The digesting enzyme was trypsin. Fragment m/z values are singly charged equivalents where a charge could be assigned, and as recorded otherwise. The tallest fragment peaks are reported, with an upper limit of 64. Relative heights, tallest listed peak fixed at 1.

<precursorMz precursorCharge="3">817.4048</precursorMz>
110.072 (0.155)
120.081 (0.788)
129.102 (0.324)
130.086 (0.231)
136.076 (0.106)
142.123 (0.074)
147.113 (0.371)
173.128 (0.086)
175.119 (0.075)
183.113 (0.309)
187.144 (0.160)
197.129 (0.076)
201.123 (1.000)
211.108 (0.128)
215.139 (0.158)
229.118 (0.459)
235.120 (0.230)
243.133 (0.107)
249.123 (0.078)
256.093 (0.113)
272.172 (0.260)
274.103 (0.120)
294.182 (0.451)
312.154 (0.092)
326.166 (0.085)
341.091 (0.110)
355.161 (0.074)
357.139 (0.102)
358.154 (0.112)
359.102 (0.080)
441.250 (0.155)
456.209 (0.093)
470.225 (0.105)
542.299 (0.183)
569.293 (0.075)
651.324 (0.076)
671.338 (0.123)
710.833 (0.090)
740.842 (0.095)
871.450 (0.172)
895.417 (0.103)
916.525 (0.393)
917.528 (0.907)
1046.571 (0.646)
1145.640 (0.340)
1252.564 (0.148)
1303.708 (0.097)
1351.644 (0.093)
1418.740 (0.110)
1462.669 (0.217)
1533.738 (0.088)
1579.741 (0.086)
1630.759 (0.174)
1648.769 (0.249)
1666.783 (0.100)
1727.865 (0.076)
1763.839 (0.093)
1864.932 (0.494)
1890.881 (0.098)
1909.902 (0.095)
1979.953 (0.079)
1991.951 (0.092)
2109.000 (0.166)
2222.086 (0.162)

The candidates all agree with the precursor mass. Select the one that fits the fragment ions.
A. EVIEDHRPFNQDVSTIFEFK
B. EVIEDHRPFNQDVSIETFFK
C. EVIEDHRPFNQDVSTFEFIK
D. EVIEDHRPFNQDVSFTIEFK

B - EVIEDHRPFNQDVSIETFFK.

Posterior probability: 99%
Assignments:
110.072: immonium H
120.081: immonium F
129.102: y1-H2O
130.086: y1-NH3
147.113: y1
201.123: a2
211.108: b2-H2O
215.139: internal IE-CO
229.118: b2
243.133: internal IE
249.123: internal TF
294.182: y2
441.250: y3
542.299: y4
671.338: y5
740.842: b12²⁺
871.450: y7
1462.669: b12-H2O
1579.741: b13
1648.769: b14-H2O
1666.783: b14
1727.865: y14
1864.932: y15
1890.881: b16-H2O
1979.953: y16
1991.951: b17-H2O
2109.000: y17
2222.086: y18